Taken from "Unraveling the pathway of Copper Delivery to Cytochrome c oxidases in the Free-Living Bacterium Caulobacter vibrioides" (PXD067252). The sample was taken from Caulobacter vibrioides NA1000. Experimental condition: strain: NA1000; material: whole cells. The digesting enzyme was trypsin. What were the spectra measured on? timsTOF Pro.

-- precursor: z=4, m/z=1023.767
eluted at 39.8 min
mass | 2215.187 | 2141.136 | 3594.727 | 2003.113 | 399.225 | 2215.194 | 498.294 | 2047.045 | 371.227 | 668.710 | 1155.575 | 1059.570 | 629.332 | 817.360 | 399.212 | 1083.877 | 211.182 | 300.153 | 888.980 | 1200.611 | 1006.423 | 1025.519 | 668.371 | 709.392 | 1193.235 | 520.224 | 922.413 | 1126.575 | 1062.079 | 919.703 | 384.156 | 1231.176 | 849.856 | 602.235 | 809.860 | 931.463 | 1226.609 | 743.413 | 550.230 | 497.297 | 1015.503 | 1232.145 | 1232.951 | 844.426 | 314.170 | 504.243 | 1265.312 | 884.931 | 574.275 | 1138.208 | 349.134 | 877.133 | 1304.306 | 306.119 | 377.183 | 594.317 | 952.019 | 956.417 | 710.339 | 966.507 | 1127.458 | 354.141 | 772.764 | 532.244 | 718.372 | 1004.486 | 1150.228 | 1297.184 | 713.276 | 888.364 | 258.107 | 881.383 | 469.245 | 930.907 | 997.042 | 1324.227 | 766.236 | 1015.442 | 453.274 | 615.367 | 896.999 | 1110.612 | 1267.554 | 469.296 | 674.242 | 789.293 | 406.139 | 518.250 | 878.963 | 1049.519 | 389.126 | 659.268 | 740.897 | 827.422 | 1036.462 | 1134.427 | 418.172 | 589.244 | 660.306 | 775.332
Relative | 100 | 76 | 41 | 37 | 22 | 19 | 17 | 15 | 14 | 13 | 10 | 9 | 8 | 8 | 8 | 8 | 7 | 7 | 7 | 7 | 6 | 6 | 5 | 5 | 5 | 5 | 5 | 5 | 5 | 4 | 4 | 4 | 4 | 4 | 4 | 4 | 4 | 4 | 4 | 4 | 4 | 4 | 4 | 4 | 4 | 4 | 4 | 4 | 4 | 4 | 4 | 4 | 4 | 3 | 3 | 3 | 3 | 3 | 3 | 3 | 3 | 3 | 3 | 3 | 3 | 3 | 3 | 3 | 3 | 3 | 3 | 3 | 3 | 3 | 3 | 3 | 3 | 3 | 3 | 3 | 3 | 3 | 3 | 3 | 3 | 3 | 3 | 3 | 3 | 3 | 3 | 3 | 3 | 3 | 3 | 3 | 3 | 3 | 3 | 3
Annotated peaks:
258.107: AGE internal
300.153: b(3)
314.170: DVV internal
371.227: a(4)
399.225: b(4)
498.294: b(5)
615.367: y(5)
629.332: b(6)
668.371: y(18)+++
844.426: b(8)
896.999: y(16)++
1059.570: y(19)++
1231.176: y(22)++
2003.113: y(18)
2215.187: y(20)
3594.727: y(32)
Proposed peptide: AIDVVMSQNQC(+57.02)QAGEFVPDPITGKPVFQGYTVNRPTK - 90%
Chemical formula: C180H283N49O56S2; Calculated monoisotopic mass: 4091.0245 Da; Intensity explained: 39%; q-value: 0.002; Protein: TonB-dependent receptor (CCNA_01021, A0A0H3C6A4); Location: 589-625; Protein's organism: Caulobacter vibrioides